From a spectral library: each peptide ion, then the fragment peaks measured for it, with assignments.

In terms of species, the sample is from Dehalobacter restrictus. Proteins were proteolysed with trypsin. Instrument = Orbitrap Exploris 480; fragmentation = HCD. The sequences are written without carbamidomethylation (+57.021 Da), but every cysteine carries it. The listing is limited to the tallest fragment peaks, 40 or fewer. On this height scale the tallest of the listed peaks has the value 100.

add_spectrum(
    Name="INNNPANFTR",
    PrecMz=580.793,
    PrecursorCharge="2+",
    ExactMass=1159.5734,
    mz=[110.071,120.081,129.102,130.086,136.076,143.118,147.113,175.119,183.113,200.140,211.108,212.067,223.108,228.134,229.094,231.113,288.204,303.178,338.182,353.188,379.209,385.730,393.183,423.233,491.285,501.282,518.308,537.280,549.835,586.331,608.315,699.419,705.367,770.451,783.393,819.401,853.487,933.454,1047.496,1058.467],
    ab=[13,7,17,3,3,2,5,11,3,3,3,2,3,6,5,5,2,4,3,3,3,2,5,2,6,4,100,4,17,2,3,2,29,4,2,7,2,8,3,5],
    label=["","imm(F)","","","","","","y1+","","a2+","b2-NH3+","","","b2+","","","","","","y6++","","","","y3+","","","","y4+","","","y5+","","y6+","","","","","y8+","y9+",""]
)
Assignment confidence: secure, 99%

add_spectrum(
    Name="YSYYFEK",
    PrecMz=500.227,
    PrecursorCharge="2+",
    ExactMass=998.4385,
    mz=[110.071,119.049,120.081,129.102,130.086,136.075,143.118,147.113,153.066,157.133,173.128,175.119,178.086,185.165,187.144,201.123,223.108,230.077,240.134,249.124,251.103,258.145,270.145,276.156,277.119,283.144,299.139,311.139,327.134,399.732,414.166,423.224,456.274,505.809,586.287,727.421,749.349,798.458,836.381,911.542],
    ab=[5,5,7,13,6,100,3,11,2,2,6,5,7,4,4,4,16,3,2,2,8,7,3,7,3,4,4,3,5,2,7,13,5,2,11,4,8,12,14,8],
    label=["","","imm(F)","y1-H2O+","y1-NH3+","imm(Y)","","y1+","","","","","","","","","a2+","","","int FE-CO","b2+","y2-H2O+","","y2+","int FE","int YF-CO","int YY-CO","int YF","int YY","","b3+","y3+","","","y4+","","y5+","","y6+",""]
)
Assignment confidence: secure, 99%

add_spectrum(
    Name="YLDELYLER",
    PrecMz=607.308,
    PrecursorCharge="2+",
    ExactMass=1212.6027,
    mz=[110.071,111.173,120.081,129.102,136.076,157.097,171.113,175.119,185.165,199.181,213.160,228.135,245.077,249.160,270.182,277.155,285.156,287.135,304.162,341.255,358.160,392.182,413.724,417.245,488.283,558.371,580.309,603.309,693.392,716.393,822.436,826.440,827.427,844.451,937.462,943.521,983.517,1000.542,1050.548,1113.630],
    ab=[4,4,5,12,63,4,5,21,72,5,26,4,3,31,32,6,6,3,7,7,4,3,7,7,27,3,11,21,8,31,12,5,11,52,42,9,4,100,8,4],
    label=["","","","","imm(Y)","","","y1+","","","","","","a2+","","b2+","","y2-NH3+","y2+","","int LDE","b3+","","y3+","","","y4+","","y5+","","y6+","","","","y7+","","","","y8+",""]
)
Assignment confidence: secure, 99%

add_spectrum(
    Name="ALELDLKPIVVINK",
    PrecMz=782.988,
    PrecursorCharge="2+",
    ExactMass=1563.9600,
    mz=[120.081,129.102,130.086,136.076,147.113,157.134,175.119,185.129,200.140,211.145,212.103,226.119,228.135,242.187,244.129,261.156,288.138,310.213,314.171,340.151,358.161,374.240,409.281,426.214,429.245,473.308,522.365,525.281,537.378,542.283,650.460,655.366,765.490,910.610,950.439,993.598,1023.691,1092.668,1138.720,1191.734],
    ab=[25,100,17,17,39,75,13,75,13,13,19,25,17,13,19,82,14,31,57,13,24,34,38,35,32,23,18,35,17,47,18,21,16,26,27,15,18,32,24,25],
    label=["","y1-H2O+","y1-NH3+","","y1+","a2+","","b2+","int IN-CO","int PI","","","int IN","int LK","y2-NH3+","y2+","","int PIV","b3+","int ELD-H2O","int ELD","y3+","int PIVV","","","y4+","int PIVVI","","","b5+","","b6+","y7-NH3+","y8+","","b9+","y9+","b10+","y10+","b11+"]
)
Assignment confidence: secure, 99%